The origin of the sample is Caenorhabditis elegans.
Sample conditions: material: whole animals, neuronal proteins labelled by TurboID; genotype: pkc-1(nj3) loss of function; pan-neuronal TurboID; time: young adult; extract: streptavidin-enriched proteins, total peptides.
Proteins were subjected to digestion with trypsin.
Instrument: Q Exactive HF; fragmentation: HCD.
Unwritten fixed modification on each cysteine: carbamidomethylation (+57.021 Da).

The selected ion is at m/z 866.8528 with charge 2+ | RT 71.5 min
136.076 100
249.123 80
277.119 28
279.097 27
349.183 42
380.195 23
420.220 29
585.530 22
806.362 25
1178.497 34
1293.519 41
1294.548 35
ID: EFYDEDQEEQASSR
How sure: 90%
Lower-ranked matches: none in contention
Theoretical neutral mass: 1731.6860 Da | Precursor error: +2.9 ppm | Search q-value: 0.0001 | Taxon: Caenorhabditis elegans | Neutral mass: 1731.691 Da
Marked peaks: 349.18 = y3+ | 420.22 = y4+ | 806.36 = y7+ | 1178.50 = y10+ | 1293.52 = y11+ | 277.12 = b2+ | 249.12 = a2+ | 279.10 = internal-YD | 136.08 = Imm-Y